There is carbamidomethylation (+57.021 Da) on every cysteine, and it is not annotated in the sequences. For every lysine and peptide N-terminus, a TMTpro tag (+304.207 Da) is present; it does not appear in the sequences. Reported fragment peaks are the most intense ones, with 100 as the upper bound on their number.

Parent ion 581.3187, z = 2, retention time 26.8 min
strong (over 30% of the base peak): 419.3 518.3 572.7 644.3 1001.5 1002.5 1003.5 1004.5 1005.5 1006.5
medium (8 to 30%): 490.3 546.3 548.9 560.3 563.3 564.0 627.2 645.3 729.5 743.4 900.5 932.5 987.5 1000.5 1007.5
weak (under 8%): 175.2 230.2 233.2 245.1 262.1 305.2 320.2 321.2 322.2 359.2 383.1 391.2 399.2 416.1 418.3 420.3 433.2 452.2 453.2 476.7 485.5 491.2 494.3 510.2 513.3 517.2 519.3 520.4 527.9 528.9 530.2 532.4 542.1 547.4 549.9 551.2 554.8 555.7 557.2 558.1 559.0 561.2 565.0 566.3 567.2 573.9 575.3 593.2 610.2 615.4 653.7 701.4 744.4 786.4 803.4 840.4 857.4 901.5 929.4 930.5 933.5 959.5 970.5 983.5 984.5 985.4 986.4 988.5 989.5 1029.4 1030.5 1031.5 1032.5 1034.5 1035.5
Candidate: NVPNGNSR 99%
Modified residues: only the fixed ones
Formula: C41[13C]7H81N15[15N]2O16
Error: +0.5 ppm
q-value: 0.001
From protein: Trinucleotide repeat-containing gene 6A protein (TNRC6A, Q8NDV7)
Measured neutral mass: 1160.623 Da
Residues whose order the peaks leave open: none
Matched peaks:
mz,ion
175.2,y1
262.1,y2
433.2,y4
644.3,y6
743.4,y7
419.3,b1
518.3,b2
615.4,b3
729.5,b4
786.4,b5
900.5,b6
987.5,b7
359.2,y3-NH3
530.2,y5-NH3
627.2,y6-NH3
391.2,a1
490.3,a2
572.7,precursor-H2O²⁺
420.3,b1 iso1
519.3,b2 iso1
645.3,y6 iso1
744.4,y7 iso1
901.5,b6 iso1
988.5,b7 iso1

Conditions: Source organism: Homo sapiens. Experimental condition: strain: HEK293; material: streptavidin pulldown of cell lysate; extract: biotinylated proteins (BASU proximity labelling, streptavidin enrichment); mixed conditions: ZIKV sfRNA-BoxB or control RNA motif, Zika virus or mock infection. The protein sample was treated with trypsin for digestion. Precursors were fragmented using CID; instrument: Q Exactive HF. Fragments were measured at unit resolution, so match them within 0.5 m/z.